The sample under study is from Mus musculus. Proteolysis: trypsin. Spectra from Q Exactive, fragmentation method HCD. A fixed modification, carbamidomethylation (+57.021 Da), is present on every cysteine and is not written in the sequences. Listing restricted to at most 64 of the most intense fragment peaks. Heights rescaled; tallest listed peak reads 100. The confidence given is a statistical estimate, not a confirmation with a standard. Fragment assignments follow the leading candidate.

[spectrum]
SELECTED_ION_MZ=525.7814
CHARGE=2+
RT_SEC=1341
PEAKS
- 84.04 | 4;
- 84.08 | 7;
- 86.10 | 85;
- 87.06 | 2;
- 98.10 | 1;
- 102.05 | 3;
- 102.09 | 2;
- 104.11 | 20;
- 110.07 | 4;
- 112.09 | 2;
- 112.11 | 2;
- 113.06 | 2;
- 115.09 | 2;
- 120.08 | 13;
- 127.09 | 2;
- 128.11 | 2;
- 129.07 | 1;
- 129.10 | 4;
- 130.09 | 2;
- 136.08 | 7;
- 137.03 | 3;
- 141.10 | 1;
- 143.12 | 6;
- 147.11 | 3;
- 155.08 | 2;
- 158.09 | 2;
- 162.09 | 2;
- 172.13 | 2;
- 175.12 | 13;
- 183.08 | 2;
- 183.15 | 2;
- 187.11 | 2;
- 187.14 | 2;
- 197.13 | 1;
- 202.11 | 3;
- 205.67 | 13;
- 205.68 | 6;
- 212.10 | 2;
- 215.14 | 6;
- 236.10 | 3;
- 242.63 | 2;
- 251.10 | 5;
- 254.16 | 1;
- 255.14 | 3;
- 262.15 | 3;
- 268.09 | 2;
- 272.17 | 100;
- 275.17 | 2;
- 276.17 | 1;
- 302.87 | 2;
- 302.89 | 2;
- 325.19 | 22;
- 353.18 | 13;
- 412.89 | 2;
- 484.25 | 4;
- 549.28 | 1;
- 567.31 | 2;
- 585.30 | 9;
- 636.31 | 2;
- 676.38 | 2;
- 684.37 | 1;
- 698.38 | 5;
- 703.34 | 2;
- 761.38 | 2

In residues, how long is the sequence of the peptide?
It has 10 residues.

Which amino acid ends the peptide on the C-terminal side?
Arginine (R)

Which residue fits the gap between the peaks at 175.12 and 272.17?
Subtraction gives 97.05, which matches the residue mass of proline (P) (97.05).

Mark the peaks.
175.12 y1 +R, 272.17 y2 +P, 484.25 y4 +PD, 585.30 y5 +T, 698.38 y6 +L, 183.08 b2 +(pyro)-QA, 353.18 b4 +GL, 567.31 b6 +LT, 158.09 y1-NH3, 254.16 y2-H2O, 255.14 y2-NH3, 761.38 b8-H2O, 84.04 a1, 155.08 a2, 212.10 a3, 325.19 a4, 129.07 internal-AG, 187.14 internal-LT-CO, 197.13 internal-LT-H2O, 215.14 internal-LT, 86.10 immonium L/I, 112.09 immonium R-NH3

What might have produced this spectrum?
(pyro)-QAGLLTPDPR (very high, 99%)

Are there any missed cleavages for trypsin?
No missed cleavages.

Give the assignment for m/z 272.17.
The ion observed at m/z 272.17 is y2. It represents the last 2 residues (PR), charge 1+.

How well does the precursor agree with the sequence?
m/z (calc) = 525.7826; error = -2.2 ppm.